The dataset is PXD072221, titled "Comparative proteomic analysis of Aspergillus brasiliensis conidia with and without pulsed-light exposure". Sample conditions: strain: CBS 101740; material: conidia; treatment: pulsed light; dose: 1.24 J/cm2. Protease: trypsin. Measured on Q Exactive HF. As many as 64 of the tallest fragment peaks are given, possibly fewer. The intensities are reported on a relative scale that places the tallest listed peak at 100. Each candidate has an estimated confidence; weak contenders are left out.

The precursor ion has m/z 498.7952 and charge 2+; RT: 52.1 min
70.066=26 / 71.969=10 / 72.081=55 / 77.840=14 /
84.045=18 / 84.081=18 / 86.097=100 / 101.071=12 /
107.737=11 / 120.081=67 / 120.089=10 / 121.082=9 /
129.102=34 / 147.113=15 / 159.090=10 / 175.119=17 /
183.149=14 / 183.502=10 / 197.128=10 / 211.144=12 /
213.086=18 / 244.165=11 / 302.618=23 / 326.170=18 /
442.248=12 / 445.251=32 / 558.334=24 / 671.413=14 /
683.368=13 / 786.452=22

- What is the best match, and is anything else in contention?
  LPDLIGVNR (prob. 99%)

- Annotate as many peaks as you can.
  immonium P 70.066
immonium V 72.081
immonium L/I 86.097
y1 175.119
a2 183.149
b2 211.144
int(PD) 213.086
b3 326.170
y8(2+) 442.248
y4 445.251
y5 558.334
y6 671.413
y7 786.452

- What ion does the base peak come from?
  m/z 86.097, ion immonium L/I, the immonium ion of leucine or isoleucine.